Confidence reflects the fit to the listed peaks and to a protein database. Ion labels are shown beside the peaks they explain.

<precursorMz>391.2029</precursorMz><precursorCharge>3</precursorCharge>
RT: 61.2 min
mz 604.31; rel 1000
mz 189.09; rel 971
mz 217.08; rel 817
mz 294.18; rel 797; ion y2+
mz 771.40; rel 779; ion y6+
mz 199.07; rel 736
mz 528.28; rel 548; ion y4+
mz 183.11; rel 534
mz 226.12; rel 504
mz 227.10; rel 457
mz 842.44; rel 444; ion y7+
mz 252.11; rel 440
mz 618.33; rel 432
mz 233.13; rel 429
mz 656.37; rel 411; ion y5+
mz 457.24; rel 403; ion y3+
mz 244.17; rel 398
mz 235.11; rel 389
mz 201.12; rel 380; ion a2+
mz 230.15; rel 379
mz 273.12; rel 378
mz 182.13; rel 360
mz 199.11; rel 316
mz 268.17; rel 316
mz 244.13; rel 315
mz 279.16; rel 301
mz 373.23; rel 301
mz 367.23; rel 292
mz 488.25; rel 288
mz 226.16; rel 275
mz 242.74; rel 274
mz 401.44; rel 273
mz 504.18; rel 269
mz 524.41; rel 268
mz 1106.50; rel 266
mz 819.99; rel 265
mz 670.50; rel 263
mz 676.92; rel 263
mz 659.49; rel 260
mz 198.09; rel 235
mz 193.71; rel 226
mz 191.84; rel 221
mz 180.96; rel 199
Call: IDTADKAYFK (almost certain)
Modifications: none | Formula: C54H82N12O17 | Error: -4.4 ppm | Cleavages seen: 6 of 9 | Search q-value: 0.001 | Precursor neutral mass: 1170.587 Da | Order not fixed by the main ion series: I1-T3, F9-K10

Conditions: The origin of the sample is Chlorobaculum tepidum TLS. Sample details: material: whole cell lysate; time: 40 hours post incubation. The protease here was trypsin. The data were collected using HCD fragmentation.